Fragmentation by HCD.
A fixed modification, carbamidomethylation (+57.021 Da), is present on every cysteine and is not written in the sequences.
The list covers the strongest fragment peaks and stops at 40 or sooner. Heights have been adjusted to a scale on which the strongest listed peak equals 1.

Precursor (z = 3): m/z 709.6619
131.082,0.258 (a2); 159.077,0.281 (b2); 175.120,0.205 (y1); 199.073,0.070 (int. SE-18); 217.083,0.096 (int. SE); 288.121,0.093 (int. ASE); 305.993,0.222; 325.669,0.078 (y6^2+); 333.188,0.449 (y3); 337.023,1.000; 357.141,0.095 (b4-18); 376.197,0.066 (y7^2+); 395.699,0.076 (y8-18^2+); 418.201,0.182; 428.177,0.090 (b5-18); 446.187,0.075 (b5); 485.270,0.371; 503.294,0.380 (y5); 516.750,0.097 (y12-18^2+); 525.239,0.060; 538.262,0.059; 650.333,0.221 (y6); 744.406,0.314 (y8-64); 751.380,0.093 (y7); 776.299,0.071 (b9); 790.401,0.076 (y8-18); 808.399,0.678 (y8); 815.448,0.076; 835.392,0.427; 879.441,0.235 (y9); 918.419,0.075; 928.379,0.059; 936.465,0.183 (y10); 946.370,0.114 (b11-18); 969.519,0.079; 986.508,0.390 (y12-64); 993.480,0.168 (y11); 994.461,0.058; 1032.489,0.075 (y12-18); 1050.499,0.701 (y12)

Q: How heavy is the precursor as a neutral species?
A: 2125.964 Da. Working: subtract the proton mass 1.00728 from the m/z, then multiply by 3.

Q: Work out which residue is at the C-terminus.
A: Arginine, written R.

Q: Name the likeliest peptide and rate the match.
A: SASEAADGSSTLGGGAGTM[+15.9949]GLSAR
Confidence in the match: high, 99%

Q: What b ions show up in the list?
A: b2, b5 and b9.

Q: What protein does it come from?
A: Protocadherin gamma-A1 (PCDHGA1, Q9Y5H4), residues 854 to 877; number of other genes with the same peptide: 21.

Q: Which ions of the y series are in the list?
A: y1, y3, y5, y6, y7, y8, y9, y10, y11 and y12.